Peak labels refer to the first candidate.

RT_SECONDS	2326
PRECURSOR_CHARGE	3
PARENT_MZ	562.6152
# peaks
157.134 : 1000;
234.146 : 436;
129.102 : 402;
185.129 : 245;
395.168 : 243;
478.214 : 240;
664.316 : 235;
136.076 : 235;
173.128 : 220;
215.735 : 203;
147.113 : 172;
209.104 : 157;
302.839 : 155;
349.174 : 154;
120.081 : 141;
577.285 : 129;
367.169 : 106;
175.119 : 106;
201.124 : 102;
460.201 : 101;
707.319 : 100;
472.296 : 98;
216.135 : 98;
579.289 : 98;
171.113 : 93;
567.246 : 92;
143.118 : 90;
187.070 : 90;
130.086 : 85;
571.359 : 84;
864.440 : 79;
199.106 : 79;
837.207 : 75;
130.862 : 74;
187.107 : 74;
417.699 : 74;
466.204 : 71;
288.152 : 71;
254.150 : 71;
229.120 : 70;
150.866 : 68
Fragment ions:
| m/z | ion |
|---|---|
| 147.11 | y1 +K |
| 234.15 | y2 +S |
| 349.17 | y3 +D |
| 478.21 | y4 +E |
| 577.29 | y5 +V |
| 664.32 | y6 +S |
| 864.44 | y8 +SL |
| 185.13 | b2 +AI |
| 579.29 | b6 |
| 129.10 | y1-H2O |
| 130.09 | y1-NH3 |
| 216.14 | y2-H2O |
| 460.20 | y4-H2O |
| 157.13 | a2 |
| 173.13 | internal SL-CO |
| 187.07 | internal DA |
| 187.11 | internal SV |
| 201.12 | internal SL |
| 209.10 | internal AH |
| 229.12 | internal ID |
| 395.17 | internal DAAH |
Ranked matches:
1. AIDAAHATASLSVEDSK (prob. 99%)
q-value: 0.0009; From protein: Cell wall protein, putative (AFUA_3G01130, Q4WFT1); Location: 77-93; Measured neutral mass: 1684.824 Da; Residues whose order the peaks leave open: A1-I2, D3-H6, A7-A9, S10-L11

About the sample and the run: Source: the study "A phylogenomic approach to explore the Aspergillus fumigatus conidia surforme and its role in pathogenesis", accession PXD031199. Sample details: material: conidial surface peptides (trypsin shaving); medium: potato dextrose agar. Digestion protease: trypsin. Note that the instrument was Q Exactive HF.